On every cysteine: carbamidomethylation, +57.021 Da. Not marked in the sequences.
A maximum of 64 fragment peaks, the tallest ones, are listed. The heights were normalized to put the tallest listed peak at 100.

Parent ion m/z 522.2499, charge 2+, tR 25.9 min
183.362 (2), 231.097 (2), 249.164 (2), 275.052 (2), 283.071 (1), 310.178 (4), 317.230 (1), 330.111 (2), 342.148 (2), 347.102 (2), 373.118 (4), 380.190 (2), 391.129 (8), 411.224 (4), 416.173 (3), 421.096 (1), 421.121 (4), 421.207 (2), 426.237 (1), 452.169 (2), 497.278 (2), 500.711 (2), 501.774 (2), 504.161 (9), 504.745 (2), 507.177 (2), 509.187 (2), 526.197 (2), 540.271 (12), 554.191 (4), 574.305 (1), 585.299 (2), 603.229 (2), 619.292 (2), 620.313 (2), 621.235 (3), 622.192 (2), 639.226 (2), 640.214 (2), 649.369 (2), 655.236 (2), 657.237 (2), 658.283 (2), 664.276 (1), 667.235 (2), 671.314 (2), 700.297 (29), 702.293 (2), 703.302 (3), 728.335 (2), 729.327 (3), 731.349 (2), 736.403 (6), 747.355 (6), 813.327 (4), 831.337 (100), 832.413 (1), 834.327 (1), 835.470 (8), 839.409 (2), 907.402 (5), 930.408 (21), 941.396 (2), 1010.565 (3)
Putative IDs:
#1 LVMCETYK (65%)
#2 IVMCETYK (35%)
Leucine and isoleucine cannot be told apart here.
Assigned peaks for the leading candidate:
231.097 int(ET)
310.178 y2
373.118 int(CET-H2O)
391.129 int(CET)
411.224 y3
416.173 y6++
421.121 int(MCE)
540.271 y4
554.191 int(CETY)
700.297 y5
813.327 y6-H2O
831.337 y6
930.408 y7

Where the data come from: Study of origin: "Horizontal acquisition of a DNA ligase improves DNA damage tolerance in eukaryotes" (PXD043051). The sample was sourced from Adineta vaga. Recorded for this sample: material: whole animal soluble protein extract. The protein sample was treated with trypsin for digestion. Tandem mass spectra were obtained on timsTOF Pro.